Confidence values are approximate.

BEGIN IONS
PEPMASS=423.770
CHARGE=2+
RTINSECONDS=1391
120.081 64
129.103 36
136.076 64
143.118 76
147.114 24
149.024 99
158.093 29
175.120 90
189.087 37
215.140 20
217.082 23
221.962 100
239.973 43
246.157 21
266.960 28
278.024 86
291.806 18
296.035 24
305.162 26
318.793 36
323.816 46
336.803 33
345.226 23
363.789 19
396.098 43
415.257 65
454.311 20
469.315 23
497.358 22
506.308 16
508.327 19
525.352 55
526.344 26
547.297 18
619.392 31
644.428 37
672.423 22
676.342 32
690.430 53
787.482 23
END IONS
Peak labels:
175.120	y1 +R
506.308	y4 +LAF
619.392	y5 +L
690.430	y6 +A
454.311	b4
525.352	b5 +A
672.423	b6 +F
158.093	y1-NH3
305.162	y2-NH3
508.327	b5-NH3
497.358	a5
644.428	a6
415.257	prec-NH3++
120.081	F immonium
Putative IDs:
  RALLAFR 0.99
PTMs: none; Formula: C39H67N13O8; Monoisotopic mass: 845.5236 Da; Bond coverage: 6 of 6; Stretches of unproven order: none

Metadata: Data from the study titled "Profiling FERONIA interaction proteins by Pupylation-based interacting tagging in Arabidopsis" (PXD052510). The biological source of the sample is Arabidopsis thaliana. Sample details: strain: Col-0; extract: anti-FLAG immunoprecipitation of pupylated proteins. The protease here was trypsin. How were the spectra acquired? On Orbitrap Fusion Lumos, using HCD.